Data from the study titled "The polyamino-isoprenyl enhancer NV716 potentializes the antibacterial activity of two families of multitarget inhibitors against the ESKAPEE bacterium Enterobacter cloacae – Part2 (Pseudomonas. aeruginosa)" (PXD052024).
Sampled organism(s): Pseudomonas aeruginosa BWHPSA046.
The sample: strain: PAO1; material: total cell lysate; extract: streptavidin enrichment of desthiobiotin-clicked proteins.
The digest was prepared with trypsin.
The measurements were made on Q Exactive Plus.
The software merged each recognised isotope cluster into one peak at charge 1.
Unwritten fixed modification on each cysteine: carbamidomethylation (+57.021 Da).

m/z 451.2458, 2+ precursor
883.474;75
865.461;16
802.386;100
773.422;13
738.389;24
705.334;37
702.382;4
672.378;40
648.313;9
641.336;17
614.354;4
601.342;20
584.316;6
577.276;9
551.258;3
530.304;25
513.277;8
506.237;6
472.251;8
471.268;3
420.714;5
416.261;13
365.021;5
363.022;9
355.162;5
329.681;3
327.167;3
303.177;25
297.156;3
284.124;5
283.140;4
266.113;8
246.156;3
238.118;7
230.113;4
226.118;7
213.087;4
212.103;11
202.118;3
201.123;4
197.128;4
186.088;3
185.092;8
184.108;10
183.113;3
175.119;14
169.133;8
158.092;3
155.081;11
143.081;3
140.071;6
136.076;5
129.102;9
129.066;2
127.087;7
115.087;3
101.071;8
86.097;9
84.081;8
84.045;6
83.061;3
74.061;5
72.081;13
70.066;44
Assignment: QTAANIGAR
Confidence: 99%
PTMs: none | Elemental formula: C36H64N14O13 | Error: -0.8 ppm | Backbone bonds with an ion: 8 of 8 | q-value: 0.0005 | Measured neutral mass: 900.477 Da | Order taken from the database: none
Ions assigned: 672.378: y7, 530.304: y5, 303.177: y3, 601.342: y6, 175.119: y1, 416.261: y4, 773.422: y8, 212.103: b2-H2O, 86.097: immonium L/I, 101.071: a1, 513.277: y5-NH3, 584.316: y6-NH3, 84.045: immonium Q-NH3, 284.124: b3-NH3, 355.162: b4-NH3, 74.061: immonium T, 230.113: b2, 213.087: b2-NH3, 283.140: b3-H2O, 246.156: y2, 202.118: a2, 158.092: y1-NH3